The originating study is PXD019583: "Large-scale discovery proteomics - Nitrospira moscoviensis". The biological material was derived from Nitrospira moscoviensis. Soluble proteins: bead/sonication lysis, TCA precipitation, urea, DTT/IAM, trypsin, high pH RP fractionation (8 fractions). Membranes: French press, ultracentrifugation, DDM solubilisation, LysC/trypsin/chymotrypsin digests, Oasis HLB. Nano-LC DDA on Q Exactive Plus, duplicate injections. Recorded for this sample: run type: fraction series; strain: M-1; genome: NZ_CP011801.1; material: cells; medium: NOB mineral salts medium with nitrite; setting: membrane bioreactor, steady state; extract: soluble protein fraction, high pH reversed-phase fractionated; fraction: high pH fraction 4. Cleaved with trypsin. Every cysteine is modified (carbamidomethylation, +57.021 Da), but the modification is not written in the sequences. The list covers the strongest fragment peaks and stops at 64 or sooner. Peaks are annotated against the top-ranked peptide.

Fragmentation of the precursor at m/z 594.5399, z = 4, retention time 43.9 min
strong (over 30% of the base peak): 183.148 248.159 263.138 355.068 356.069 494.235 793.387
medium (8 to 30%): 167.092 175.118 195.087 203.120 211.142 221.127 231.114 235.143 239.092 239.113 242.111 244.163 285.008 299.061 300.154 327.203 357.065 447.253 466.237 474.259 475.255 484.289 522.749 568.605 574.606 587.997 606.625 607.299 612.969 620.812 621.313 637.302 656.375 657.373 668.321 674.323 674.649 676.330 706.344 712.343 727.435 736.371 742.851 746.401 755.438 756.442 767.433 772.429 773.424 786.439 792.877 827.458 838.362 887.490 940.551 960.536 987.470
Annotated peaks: -
Interpretation: unknown
Measured neutral mass: 2374.130 Da